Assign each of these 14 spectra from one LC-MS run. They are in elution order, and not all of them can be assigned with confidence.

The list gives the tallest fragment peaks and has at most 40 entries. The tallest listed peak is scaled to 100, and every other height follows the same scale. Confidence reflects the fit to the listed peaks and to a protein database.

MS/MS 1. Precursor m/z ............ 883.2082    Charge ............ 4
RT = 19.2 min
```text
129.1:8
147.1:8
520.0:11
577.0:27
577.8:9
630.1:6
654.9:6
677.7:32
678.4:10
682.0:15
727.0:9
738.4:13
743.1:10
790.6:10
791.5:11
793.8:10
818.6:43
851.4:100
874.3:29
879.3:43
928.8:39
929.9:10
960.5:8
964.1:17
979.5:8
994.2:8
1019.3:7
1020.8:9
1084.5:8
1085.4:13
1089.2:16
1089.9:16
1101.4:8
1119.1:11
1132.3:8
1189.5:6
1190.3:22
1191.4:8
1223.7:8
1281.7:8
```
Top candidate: GPLRQTFTHNPLLQHDPSHPPKAPNSNNSSIK (very likely)
Elemental formula: C154H241N49O47; Theoretical neutral mass: 3528.7974 Da; Cleavages seen: 11 of 31
Peak identities: y1 147.1 | y9 960.5 | y13^2+ 677.7 | y18^2+ 964.1 | y20^2+ 1084.5 | y22^2+ 1189.5 | b9^2+ 520.0 | b10^2+ 577.0 | b12^2+ 682.0 | b13^2+ 738.4 | b16^2+ 928.8 | b18^2+ 1020.8 | b19^2+ 1089.2 | b21^3+ 791.5 | y1-H2O 129.1 | y21-H2O^2+ 1132.3

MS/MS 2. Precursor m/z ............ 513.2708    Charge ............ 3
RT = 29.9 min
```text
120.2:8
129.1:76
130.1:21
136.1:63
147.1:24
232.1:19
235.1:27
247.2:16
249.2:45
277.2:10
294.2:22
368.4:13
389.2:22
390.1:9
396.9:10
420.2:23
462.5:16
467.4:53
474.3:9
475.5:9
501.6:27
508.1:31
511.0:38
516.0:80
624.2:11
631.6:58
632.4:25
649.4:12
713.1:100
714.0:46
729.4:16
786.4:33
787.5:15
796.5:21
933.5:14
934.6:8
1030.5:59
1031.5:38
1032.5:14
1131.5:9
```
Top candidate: IYCKPHFNQLFK (near certain)
Elemental formula: C74H108N18O16S; Theoretical neutral mass: 1536.7911 Da; Cleavages seen: 9 of 11
Peak identities: y1 147.1 | y2 294.2 | y5 649.4 | y6 796.5 | y7 933.5 | y7^2+ 467.4 | y8 1030.5 | y8^2+ 516.0 | y10^2+ 631.6 | y11^2+ 713.1 | b2 277.2 | b9 1131.5 | y1-H2O 129.1 | y3-H2O 389.2 | a2 249.2 | imm. F 120.2 | imm. Y 136.1 | y7 M+1 934.6 | y8 M+1 1031.5

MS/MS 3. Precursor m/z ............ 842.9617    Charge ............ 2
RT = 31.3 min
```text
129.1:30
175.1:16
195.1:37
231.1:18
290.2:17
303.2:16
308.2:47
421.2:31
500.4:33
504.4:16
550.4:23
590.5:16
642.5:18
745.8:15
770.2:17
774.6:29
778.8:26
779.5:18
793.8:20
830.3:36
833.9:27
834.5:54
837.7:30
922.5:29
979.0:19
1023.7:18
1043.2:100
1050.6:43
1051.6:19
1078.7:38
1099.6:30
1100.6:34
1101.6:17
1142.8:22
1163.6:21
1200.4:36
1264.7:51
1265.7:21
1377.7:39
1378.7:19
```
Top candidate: HGIITLQAFSEANRK (near certain)
Elemental formula: C74H121N23O22; Theoretical neutral mass: 1683.9057 Da; Cleavages seen: 9 of 14
Peak identities: y2 303.2 | y8 922.5 | y9 1050.6 | y10 1163.6 | y11 1264.7 | y12 1377.7 | y13^2+ 745.8 | y14^2+ 774.6 | b2 195.1 | b3 308.2 | b4 421.2 | b14^2+ 770.2 | y1-H2O 129.1 | b3-H2O 290.2 | b5-H2O 504.4 | b11-H2O^2+ 590.5 | parent-H2O^2+ 833.9 | y11 M+1 1265.7 | y12 M+1 1378.7

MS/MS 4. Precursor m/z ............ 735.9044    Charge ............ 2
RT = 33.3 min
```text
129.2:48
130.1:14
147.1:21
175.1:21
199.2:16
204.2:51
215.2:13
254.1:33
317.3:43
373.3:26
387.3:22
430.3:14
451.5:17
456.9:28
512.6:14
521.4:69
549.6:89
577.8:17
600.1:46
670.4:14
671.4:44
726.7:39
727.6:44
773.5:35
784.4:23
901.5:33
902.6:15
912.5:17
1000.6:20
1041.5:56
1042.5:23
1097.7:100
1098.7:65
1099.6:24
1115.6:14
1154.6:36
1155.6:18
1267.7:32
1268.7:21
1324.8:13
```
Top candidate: NGRGQSALQEILGK (near certain)
Elemental formula: C61H107N21O21; Theoretical neutral mass: 1469.7950 Da; Cleavages seen: 7 of 13
Peak identities: y1 147.1 | y2 204.2 | y3 317.3 | y4 430.3 | b7 671.4 | b8 784.4 | b9 912.5 | b9^2+ 456.9 | b10 1041.5 | b10^2+ 521.4 | b11 1154.6 | b11^2+ 577.8 | b12 1267.7 | b13 1324.8 | y1-H2O 129.2 | y6-NH3 670.4 | parent-H2O^2+ 726.7 | b10 M+1 1042.5 | b11 M+1 1155.6 | b12 M+1 1268.7

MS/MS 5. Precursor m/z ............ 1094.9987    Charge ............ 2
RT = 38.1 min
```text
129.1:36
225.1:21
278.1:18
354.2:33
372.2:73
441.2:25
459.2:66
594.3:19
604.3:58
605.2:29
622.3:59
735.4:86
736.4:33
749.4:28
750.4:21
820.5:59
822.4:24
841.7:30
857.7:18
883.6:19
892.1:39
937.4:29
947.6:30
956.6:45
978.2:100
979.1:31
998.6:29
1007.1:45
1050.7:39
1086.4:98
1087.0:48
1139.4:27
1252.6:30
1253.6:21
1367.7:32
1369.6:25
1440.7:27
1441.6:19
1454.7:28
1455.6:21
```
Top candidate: FSHSYLSDSDTEAKLTETSA (near certain)
Elemental formula: C93H141N23O38; Theoretical neutral mass: 2187.9808 Da; Cleavages seen: 14 of 19
Peak identities: y3 278.1 | y7 749.4 | y8 820.5 | y10 1050.7 | y12 1252.6 | y13 1367.7 | y14 1454.7 | y18^2+ 978.2 | b3 372.2 | b4 459.2 | b5 622.3 | b6 735.4 | b7 822.4 | b8 937.4 | b10 1139.4 | b12 1369.6 | b13 1440.7 | b15^2+ 841.7 | b16^2+ 892.1 | b17^2+ 956.6 | b18^2+ 1007.1 | b3-H2O 354.2 | b4-H2O 441.2 | b5-H2O 604.3 | a5 594.3 | parent-H2O^2+ 1086.4 | b5-H2O M+1 605.2 | b6 M+1 736.4 | y12 M+1 1253.6 | b13 M+1 1441.6 | y14 M+1 1455.6

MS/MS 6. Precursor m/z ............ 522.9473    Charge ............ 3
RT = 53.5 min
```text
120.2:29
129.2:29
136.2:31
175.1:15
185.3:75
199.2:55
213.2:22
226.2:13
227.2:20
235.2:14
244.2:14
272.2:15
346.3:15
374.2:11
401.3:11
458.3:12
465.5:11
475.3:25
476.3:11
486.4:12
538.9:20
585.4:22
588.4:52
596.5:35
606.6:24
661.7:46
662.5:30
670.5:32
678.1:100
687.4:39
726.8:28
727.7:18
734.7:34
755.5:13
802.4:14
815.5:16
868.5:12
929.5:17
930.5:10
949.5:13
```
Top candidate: VLYDFNKVLENGR (near certain)
Elemental formula: C71H111N19O21; Theoretical neutral mass: 1565.8202 Da; Cleavages seen: 11 of 12
Peak identities: y1 175.1 | y3 346.3 | y4 475.3 | y5 588.4 | y6 687.4 | y7 815.5 | y8 929.5 | y8^2+ 465.5 | y9^2+ 538.9 | y10^2+ 596.5 | y11^2+ 678.1 | y12^2+ 734.7 | b2 213.2 | y4-NH3 458.3 | a2 185.3 | imm. F 120.2 | imm. Y 136.2 | y8 M+1 930.5

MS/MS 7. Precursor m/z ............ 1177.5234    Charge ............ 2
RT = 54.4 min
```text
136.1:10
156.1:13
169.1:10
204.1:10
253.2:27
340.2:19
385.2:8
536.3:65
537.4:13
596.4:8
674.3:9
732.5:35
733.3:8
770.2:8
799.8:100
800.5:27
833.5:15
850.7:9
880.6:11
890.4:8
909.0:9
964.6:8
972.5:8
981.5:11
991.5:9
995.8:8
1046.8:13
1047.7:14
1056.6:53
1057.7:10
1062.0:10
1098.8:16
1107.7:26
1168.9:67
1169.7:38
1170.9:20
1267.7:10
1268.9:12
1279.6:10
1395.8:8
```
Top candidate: LEPASESSDTDEEMTPVPVSPH (very likely)
Elemental formula: C98H152N24O41S; Theoretical neutral mass: 2353.0268 Da; Cleavages seen: 8 of 21
Peak identities: y1 156.1 | y2 253.2 | y5 536.3 | y7 732.5 | y8 833.5 | y9 964.6 | y18^2+ 972.5 | y20^2+ 1056.6 | y20-H2O^2+ 1047.7 | y3 or b3 340.2 | parent-H2O^2+ 1168.9 | y5 M+1 537.4 | y7 M+1 733.3

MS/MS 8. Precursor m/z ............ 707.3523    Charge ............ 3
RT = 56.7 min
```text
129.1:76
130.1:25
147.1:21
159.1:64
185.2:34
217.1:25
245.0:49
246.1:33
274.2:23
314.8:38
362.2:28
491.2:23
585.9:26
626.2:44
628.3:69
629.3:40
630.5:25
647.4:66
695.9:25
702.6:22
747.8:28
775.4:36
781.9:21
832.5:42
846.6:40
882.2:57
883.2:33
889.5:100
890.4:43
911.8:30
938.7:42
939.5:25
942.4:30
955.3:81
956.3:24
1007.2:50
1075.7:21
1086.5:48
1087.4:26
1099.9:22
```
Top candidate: DELASLKEQLEEKECEVK (very likely)
Elemental formula: C89H150N22O35S; Theoretical neutral mass: 2119.0355 Da; Cleavages seen: 4 of 17
Peak identities: y1 147.1 | y14^2+ 846.6 | y15^2+ 882.2 | y16^2+ 938.7 | y16^3+ 626.2 | b2 245.0 | y1-H2O 129.1 | a2 217.1

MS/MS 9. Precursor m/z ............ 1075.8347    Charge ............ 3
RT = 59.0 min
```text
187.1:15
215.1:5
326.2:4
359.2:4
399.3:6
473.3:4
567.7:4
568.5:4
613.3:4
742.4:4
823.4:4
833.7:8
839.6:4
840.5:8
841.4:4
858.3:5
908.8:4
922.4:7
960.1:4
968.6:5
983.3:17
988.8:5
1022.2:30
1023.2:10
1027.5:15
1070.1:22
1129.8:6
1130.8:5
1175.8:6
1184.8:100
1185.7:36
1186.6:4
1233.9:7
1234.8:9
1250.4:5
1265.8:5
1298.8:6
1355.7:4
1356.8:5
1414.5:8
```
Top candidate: TIGENDEVPVEPESDSGDEEEEGPIVLGRK (very likely)
Elemental formula: C134H213N35O57; Theoretical neutral mass: 3224.4845 Da; Cleavages seen: 10 of 29
Peak identities: y4 473.3 | y8 839.6 | y9 968.6 | y12 1355.7 | y17^2+ 908.8 | y19^2+ 1022.2 | y22^2+ 1184.8 | y23^3+ 823.4 | y24^2+ 1298.8 | b2 215.1 | b8 858.3 | b21^2+ 1129.8 | b6-NH3 613.3 | b7-NH3 742.4 | b8-H2O 840.5 | a2 187.1 | parent-H2O^3+ 1070.1

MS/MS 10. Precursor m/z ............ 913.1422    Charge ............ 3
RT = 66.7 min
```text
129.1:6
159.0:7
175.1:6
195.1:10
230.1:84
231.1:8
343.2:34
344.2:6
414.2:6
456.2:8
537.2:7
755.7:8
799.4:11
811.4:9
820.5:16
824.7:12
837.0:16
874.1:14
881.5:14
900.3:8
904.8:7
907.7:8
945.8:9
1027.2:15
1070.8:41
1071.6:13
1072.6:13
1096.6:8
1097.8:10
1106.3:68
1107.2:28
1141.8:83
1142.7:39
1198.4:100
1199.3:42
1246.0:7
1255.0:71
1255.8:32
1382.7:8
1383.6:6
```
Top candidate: TQILAASYELHKFYHDAKEIFGR (near certain)
Elemental formula: C127H189N33O35; Theoretical neutral mass: 2736.4024 Da; Cleavages seen: 10 of 22
Peak identities: y1 175.1 | y7 820.5 | y11 1382.7 | y15^2+ 945.8 | y16^2+ 1027.2 | y17^2+ 1070.8 | y18^2+ 1106.3 | y19^2+ 1141.8 | y20^2+ 1198.4 | y20^3+ 799.4 | y21^2+ 1255.0 | y21^3+ 837.0 | b2 230.1 | b3 343.2 | b4 456.2 | y12^2+ or y19-H2O^3+ 755.7 | y13^2+ or b14-H2O^2+ 824.7 | y11 M+1 1383.6

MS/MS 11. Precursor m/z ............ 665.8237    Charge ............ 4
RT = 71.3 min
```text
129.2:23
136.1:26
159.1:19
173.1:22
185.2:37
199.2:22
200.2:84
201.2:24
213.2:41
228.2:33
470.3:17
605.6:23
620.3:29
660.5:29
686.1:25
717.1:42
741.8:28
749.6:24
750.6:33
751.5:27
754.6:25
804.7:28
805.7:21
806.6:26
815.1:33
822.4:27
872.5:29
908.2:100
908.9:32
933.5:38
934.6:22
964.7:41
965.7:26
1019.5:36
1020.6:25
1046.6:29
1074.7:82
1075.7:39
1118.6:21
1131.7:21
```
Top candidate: NLTAIGYIWEEHTIEDHFQTSR (very likely)
Elemental formula: C119H174N32O38; Theoretical neutral mass: 2659.2667 Da; Cleavages seen: 9 of 21
Peak identities: y8 1019.5 | y11^2+ 686.1 | y12^2+ 750.6 | y13^2+ 815.1 | y14^2+ 908.2 | y15^2+ 964.7 | y17^2+ 1074.7 | y17^3+ 717.1 | y18^3+ 754.6 | b2 228.2 | y5-H2O 620.3 | y7-H2O 872.5 | a2 200.2 | imm. Y 136.1 | imm. W 159.1 | y8 M+1 1020.6

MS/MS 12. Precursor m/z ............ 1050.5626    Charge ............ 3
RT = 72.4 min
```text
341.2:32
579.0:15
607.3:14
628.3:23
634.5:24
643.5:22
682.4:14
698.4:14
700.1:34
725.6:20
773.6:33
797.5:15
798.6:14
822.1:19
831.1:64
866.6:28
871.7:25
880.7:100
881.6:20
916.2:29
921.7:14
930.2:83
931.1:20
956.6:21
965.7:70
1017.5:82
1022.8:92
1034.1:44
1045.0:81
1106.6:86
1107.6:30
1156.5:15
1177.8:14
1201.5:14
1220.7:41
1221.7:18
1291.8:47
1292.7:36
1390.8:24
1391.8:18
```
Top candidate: RVFGTHTTQKELFDVVANPLVDDLIHGK (very likely)
Elemental formula: C142H225N39O42; Theoretical neutral mass: 3148.6669 Da; Cleavages seen: 13 of 27
Peak identities: y3 341.2 | y6 682.4 | y7 797.5 | y10 1106.6 | y11 1220.7 | y12 1291.8 | y13 1390.8 | b6 698.4 | b10 1156.5 | b11^2+ 643.5 | b12^2+ 700.1 | b13^2+ 773.6 | b14^2+ 831.1 | b15^2+ 880.7 | b16^2+ 930.2 | b18^2+ 1022.8 | b14-H2O^2+ 822.1 | b15-H2O^2+ 871.7 | b17-H2O^2+ 956.6 | b17^2+ or y26^3+ 965.7 | parent-H2O^3+ 1045.0 | y10 M+1 1107.6 | y11 M+1 1221.7 | y12 M+1 1292.7 | y13 M+1 1391.8

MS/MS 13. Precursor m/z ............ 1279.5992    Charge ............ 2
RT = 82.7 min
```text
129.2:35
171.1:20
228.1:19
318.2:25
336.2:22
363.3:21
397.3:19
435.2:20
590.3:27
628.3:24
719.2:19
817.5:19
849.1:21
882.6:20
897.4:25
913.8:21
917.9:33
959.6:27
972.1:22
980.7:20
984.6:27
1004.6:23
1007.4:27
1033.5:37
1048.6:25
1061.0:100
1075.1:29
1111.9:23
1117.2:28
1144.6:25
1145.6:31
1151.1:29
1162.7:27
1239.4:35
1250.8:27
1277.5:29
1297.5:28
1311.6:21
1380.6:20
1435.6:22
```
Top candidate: STFVEESELTSADESENLNILCK (very likely)
Elemental formula: C107H172N26O44S; Theoretical neutral mass: 2557.1741 Da; Cleavages seen: 9 of 22
Peak identities: y3 363.3 | y5 590.3 | y7 817.5 | y9 1033.5 | y10 1162.7 | y11 1277.5 | y13 1435.6 | y20^2+ 1111.9 | b3 336.2 | b4 435.2 | y1-H2O 129.2 | y10-H2O 1144.6 | y10-NH3 1145.6 | b2-H2O 171.1 | b3-H2O 318.2 | b9-H2O 1004.6

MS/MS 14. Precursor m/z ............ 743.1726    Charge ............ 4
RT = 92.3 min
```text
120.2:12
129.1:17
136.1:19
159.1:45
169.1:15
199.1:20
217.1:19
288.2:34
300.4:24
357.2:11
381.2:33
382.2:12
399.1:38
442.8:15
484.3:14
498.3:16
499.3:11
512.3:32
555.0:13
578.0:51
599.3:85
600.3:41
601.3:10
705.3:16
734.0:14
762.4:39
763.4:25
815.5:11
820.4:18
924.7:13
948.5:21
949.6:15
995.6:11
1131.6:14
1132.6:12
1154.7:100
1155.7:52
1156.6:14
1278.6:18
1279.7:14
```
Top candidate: (pyro)-QASEILAAQNLLQKQPVPLEQVEALKK (toss-up)
Peak identities: y7 815.5 | y10 1154.7 | y10^2+ 578.0 | y16^2+ 924.7 | y22^3+ 820.4 | b4 399.1 | b5 512.3 | y1-H2O 129.1 | b4-H2O 381.2 | a5 484.3 | b4-H2O M+1 382.2 | y10 M+1 1155.7

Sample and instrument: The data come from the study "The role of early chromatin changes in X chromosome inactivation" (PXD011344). The biological material was derived from Mus musculus. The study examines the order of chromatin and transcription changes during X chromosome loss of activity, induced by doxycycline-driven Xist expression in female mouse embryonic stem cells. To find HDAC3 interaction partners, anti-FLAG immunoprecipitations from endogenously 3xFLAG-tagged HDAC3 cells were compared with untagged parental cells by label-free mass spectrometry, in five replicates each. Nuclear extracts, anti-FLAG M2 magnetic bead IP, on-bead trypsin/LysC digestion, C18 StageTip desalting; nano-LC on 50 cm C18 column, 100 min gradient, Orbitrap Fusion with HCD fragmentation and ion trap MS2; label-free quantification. Experimental condition: strain: TX1072 female embryonic stem cell line or derived clone; material: embryonic stem cell nuclear extract; extract: anti-FLAG immunoprecipitation, on-bead digest. Proteolysis: trypsin. Measured on Orbitrap Fusion (HCD). Fragment m/z values are accurate only to about 0.5.